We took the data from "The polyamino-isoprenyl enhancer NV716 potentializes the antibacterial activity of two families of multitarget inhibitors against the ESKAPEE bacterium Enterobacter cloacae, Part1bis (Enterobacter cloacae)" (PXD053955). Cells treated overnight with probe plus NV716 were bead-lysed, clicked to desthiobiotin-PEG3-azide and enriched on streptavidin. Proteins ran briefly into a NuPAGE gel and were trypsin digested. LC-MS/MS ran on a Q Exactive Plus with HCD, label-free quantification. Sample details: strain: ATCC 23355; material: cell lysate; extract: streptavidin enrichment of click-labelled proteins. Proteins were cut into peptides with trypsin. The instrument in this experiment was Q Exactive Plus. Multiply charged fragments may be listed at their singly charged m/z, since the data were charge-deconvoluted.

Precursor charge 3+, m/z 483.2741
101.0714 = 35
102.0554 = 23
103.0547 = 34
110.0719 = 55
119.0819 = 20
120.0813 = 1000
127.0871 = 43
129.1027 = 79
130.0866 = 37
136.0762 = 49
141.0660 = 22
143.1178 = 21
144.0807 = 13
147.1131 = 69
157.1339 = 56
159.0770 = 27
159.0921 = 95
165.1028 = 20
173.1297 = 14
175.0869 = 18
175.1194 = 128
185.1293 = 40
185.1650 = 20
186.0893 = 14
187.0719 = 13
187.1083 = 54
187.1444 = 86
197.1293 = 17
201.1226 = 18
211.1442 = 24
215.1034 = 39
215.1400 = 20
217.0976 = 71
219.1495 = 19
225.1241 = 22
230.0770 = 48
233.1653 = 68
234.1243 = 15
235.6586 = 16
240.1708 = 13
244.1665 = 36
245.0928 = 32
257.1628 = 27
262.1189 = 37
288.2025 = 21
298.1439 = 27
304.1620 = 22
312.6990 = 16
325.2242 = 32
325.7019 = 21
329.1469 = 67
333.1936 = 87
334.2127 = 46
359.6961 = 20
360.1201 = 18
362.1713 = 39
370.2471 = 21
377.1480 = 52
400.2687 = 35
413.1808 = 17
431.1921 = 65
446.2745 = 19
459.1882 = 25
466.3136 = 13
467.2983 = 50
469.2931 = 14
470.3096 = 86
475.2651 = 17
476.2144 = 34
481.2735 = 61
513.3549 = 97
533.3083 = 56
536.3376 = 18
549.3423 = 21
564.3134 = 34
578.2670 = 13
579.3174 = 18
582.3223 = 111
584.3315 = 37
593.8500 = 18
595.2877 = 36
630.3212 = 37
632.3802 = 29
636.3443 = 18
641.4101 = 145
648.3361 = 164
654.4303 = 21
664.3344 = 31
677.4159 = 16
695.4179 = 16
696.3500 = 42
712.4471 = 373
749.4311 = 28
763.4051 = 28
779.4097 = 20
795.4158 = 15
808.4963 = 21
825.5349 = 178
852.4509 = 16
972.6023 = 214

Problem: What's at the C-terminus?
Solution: Lysine, symbol K.

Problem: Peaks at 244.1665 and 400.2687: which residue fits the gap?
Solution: The separation is 156.1022, consistent with arginine (R) at residue mass 156.1011.

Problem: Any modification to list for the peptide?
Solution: No reportable modification.

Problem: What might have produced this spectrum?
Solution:
* FNDVFLAQLRPK, probability 0.99

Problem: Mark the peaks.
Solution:
immonium Q	101.0714
immonium F	120.0813
y1-H2O	129.1027
y1-NH3	130.0866
y1	147.1131
internal-LA-CO	157.1339
internal-LA	185.1293
internal-DV-CO	187.1083
internal-DV	215.1034
internal-ND	230.0770
a2	234.1243
y2	244.1665
b2-NH3	245.0928
b2	262.1189
y5-NH3²⁺	312.6990
internal-NDV	329.1469
b3-NH3	360.1201
internal-DVF	362.1713
b3	377.1480
y3	400.2687
b4-NH3	459.1882
b4	476.2144
y4	513.3549
y9²⁺	536.3376
y10²⁺	593.8500
y5	641.4101
y6-NH3	695.4179
y6	712.4471
y7-NH3	808.4963
y7	825.5349
y8	972.6023

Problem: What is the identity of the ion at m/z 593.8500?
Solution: It is y10²⁺ at m/z 593.8500: the last 10 residues (DVFLAQLRPK), charge 2+.